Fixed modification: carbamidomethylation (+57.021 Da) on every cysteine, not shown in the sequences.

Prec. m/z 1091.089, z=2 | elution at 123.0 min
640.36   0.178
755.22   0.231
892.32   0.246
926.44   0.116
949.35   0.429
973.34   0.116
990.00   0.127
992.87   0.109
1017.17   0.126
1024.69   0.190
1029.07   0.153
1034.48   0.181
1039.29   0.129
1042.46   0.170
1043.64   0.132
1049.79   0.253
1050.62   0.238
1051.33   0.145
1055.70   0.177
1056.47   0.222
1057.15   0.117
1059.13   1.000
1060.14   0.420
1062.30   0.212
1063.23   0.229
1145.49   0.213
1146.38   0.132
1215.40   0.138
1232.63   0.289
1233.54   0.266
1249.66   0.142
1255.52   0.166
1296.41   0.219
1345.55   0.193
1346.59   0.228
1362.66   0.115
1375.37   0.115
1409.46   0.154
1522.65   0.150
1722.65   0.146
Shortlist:
1) K(+4.03)NIVSLLLSM(+15.99)LGHDEDNTR(+6.02) 0.99
Modified residues: a SILAC label on K1, oxidation on M10 and a heavy SILAC label on R19
Elemental formula: C85[13C]6H151[2H]4N27O32S
Bond coverage: 8 of 18
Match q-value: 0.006
Taxon: Homo sapiens
Observed mass: 2180.163 Da
Stretches of unproven order: K1-V4, S5-L6, S9-M10, D14-R19
Explained peaks: 949.35 y8 | 1232.63 b11 | 1233.54 b11 iso1 | 892.32 y7 | 755.22 y6 | 1296.41 y11 | 1062.30 y9 | 1409.46 y12 | 1522.65 y13 | 1722.65 y15

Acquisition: Species sampled: Homo sapiens. SILAC-labelled (light/medium/heavy) RPE-1 cells lysed in NP40 buffer; GFP nanotrap immunoisolation; pooled beads eluted in LDS buffer; SDS-PAGE separation; LC-MS/MS on LTQ Orbitrap Velos. Conditions of this sample: strain: RPE-1; material: cell lysate; extract: GFP nanotrap immunoprecipitation; silac channels: GFP (light), GFP-SNX3 (medium), GFP-SNX12 (heavy). The peptides result from digestion with trypsin. The mass spectrometer used was LTQ Orbitrap Velos, with CID as the fragmentation method. MS2 resolution: low (0.5 m/z tolerance).